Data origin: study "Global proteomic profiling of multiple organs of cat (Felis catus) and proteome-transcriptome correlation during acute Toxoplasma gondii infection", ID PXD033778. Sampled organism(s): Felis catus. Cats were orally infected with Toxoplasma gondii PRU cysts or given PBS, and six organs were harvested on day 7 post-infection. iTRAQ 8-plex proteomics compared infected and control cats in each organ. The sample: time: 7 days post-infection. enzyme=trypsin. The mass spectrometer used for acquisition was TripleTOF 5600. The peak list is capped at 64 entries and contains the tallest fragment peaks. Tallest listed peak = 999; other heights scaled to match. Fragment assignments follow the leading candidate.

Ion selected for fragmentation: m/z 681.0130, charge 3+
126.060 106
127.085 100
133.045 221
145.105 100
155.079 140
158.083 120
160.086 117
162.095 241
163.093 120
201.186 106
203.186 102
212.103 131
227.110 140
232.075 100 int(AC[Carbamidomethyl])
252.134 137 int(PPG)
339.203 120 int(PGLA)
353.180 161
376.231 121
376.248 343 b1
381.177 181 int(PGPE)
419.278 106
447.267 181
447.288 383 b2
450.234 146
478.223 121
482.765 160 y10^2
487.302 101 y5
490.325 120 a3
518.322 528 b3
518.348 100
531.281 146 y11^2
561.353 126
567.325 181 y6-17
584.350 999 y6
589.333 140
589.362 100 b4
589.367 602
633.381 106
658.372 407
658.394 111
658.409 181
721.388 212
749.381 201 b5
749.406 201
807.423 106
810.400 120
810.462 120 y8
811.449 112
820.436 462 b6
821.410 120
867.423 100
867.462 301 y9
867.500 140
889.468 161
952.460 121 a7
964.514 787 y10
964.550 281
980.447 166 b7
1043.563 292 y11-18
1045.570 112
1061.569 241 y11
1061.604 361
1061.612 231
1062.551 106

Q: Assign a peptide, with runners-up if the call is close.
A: [iTRAQ8plex]-AAAAC[Carbamidomethyl]AC[Carbamidomethyl]PPGPEPGLAAR [99%]

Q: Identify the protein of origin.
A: UDP-N-acetylglucosamine pyrophosphorylase 1 like 1 (UAP1L1, A0ABI7Z7D8), residues 53 to 70.

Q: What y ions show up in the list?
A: y5, y6, y8, y9, y10 and y11.